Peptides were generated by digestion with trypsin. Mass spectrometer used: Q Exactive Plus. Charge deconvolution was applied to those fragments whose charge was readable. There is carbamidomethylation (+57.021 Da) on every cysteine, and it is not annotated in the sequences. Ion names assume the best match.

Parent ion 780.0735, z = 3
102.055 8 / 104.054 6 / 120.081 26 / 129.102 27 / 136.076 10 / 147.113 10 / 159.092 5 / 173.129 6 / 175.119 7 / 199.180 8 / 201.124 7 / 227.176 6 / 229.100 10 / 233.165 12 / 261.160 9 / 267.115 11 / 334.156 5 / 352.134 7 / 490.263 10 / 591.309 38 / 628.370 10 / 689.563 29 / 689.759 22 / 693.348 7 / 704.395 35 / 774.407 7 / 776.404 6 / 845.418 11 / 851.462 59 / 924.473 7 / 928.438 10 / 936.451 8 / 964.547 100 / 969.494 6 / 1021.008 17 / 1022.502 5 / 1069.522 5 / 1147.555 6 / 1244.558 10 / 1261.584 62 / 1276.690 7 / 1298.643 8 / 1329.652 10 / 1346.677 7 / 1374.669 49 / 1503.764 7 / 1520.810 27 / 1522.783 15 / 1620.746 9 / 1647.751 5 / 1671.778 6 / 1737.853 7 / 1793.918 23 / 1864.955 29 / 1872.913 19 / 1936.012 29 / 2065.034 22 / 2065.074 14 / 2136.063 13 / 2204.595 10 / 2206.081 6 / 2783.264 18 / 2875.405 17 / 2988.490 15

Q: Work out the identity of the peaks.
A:
y1 +R	175.119
y4 +DVT	490.263
y5 +T	591.309
y6 +L	704.395
y7 +F	851.462
y8 +L	964.547
b6	628.370
b8 +GC	845.418
b12	1261.584
b13 +I	1374.669
b12-NH3	1244.558
a13	1346.677
internal-SI-CO	173.129
internal-IL-CO	199.180
internal-SI	201.124
internal-IL	227.176
internal-LF-CO	233.165
internal-LF	261.160
immonium F	120.081

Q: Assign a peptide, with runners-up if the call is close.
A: {"KIADSIGCSTNNILFLTDVTR": "very strong, 99%"}

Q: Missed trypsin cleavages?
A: 1 in total, after K1.

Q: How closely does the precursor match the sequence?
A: m/z (calc) = 780.0739; error = -0.5 ppm.

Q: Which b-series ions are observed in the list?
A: b6, b8, b12 and b13.

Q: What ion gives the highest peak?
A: m/z 964.547 is due to y8, that is, the last 8 residues (LFLTDVTR), charge 1+.